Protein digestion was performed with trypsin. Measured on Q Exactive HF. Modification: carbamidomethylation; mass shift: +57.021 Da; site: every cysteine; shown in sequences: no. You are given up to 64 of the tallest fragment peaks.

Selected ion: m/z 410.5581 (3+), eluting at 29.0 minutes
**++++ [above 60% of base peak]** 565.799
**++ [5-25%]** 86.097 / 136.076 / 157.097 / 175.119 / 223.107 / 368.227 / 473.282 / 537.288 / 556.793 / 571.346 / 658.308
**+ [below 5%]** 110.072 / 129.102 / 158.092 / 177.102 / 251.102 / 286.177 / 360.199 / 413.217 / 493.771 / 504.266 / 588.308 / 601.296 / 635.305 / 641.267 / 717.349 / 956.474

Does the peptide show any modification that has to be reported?
None.

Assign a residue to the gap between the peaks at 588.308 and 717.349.
The residue mass of glutamate (E) is 129.043, which matches the gap of 129.041.

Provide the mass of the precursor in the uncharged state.
From (m/z − 1.00728) × 3 we get 1228.652 Da.

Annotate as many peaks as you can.
86.097 [immonium L/I]; 129.102 [a2]; 157.097 [b2]; 158.092 [y1-NH3]; 175.119 [y1]; 360.199 [y3]; 473.282 [y4]; 493.771 [y8 2+]; 537.288 [y9 2+]; 556.793 [y10-H2O 2+]; 565.799 [y10 2+]; 588.308 [y5]; 717.349 [y6]

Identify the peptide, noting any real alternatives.
VGSLREDIGQR
Conf.: 99%
Close rivals: none in contention

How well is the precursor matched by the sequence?
theoretical_mz=410.5581; error=+0.1 ppm.